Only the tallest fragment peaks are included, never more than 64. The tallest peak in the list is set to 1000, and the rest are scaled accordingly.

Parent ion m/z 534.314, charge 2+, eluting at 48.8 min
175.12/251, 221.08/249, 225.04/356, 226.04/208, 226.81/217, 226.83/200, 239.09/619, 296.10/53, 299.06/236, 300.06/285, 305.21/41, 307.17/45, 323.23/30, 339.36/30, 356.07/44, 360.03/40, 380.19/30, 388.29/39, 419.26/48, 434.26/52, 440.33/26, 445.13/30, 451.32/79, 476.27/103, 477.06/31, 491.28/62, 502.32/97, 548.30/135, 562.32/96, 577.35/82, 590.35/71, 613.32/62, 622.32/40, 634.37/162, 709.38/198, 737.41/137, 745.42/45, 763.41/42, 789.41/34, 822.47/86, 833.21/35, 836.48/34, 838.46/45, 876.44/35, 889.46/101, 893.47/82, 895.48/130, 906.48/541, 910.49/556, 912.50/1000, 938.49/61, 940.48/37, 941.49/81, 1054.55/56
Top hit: (tmtpro)-Q(deam)GAFIAR (80%)
Peak assignments:
mz,ion
175.12,y1
305.21,intact tag
434.26,b1
491.28,b2
562.32,b3
577.35,y5
634.37,y6
709.38,b4
822.47,b5

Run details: The protease used was trypsin. Acquisition instrument: Orbitrap Fusion Lumos.